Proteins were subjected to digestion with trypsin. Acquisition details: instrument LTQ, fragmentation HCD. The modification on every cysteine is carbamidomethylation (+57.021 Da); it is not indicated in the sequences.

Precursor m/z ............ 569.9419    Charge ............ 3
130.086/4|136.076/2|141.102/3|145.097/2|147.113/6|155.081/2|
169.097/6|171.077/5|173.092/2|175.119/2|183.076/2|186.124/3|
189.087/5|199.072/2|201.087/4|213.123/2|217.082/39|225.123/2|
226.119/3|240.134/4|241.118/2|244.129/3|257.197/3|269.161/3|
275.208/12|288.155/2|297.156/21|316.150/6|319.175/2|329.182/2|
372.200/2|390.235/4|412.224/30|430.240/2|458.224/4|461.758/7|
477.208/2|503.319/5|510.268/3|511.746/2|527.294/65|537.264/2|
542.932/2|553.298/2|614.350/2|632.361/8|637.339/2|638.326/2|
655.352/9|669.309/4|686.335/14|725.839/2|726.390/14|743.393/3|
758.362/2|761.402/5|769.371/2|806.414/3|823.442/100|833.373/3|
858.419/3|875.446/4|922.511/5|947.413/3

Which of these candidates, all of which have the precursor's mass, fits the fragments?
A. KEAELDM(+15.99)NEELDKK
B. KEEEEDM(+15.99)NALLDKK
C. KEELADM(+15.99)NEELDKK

Candidate A. Matched b and y ions stand at 14 for A, 5 for B and 12 for C.

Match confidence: 0.99
Fragment annotation: 147.11 = y1, 275.21 = y2, 390.24 = y3, 503.32 = y4, 632.36 = y5, 761.40 = y6, 875.45 = y7, 511.75 = y8++, 725.84 = y12++, 329.18 = b3, 458.22 = b4, 686.34 = b6, 833.37 = b7, 947.41 = b8, 130.09 = y1-NH3, 257.20 = y2-H2O, 614.35 = y5-H2O, 743.39 = y6-H2O, 372.20 = y6-H2O++, 858.42 = y7-NH3, 240.13 = b2-H2O, 241.12 = b2-NH3, 553.30 = b5-H2O, 669.31 = b6-NH3, 769.37 = b7-CH4SO
Likely also present: TDVPAQPGPTR [z=2] - 175.12 = y1, 217.08 = b2, 316.15 = b3, 430.24 = y4, 527.29 = y5, 655.35 = y6, 726.39 = y7, 823.44 = y8, 922.51 = y9